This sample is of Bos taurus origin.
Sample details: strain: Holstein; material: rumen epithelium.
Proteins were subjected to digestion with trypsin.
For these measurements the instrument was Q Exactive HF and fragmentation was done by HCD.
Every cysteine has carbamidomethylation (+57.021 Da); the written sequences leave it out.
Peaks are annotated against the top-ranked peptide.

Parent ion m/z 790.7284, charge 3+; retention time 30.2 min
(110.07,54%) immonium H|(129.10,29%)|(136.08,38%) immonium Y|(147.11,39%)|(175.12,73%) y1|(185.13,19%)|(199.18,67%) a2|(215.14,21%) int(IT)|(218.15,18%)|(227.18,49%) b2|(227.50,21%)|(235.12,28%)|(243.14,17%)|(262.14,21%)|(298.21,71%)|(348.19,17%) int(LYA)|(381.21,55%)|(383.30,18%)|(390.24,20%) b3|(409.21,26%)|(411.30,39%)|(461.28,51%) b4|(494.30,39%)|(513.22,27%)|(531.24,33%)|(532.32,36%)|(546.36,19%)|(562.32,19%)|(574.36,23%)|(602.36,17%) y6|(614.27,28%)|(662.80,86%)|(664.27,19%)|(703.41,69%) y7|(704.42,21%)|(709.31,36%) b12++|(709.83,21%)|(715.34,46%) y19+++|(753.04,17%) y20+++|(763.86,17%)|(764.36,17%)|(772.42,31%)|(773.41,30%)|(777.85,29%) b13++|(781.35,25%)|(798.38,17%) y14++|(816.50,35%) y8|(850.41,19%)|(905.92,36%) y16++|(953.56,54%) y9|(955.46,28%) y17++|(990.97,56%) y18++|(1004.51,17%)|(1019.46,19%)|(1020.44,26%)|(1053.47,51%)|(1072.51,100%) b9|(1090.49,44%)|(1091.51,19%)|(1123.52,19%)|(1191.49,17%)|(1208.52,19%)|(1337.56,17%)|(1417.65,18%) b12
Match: LLYAVNTHCHADHITGSGLLR and a sodium ion in place of a proton (+21.982 Da), position not fixed by the fragments
Reliability: 0.90
Not ruled out: -
Protein match: Persulfide dioxygenase ETHE1, mitochondrial (ETHE1, Q3T094) | Residues: 72-92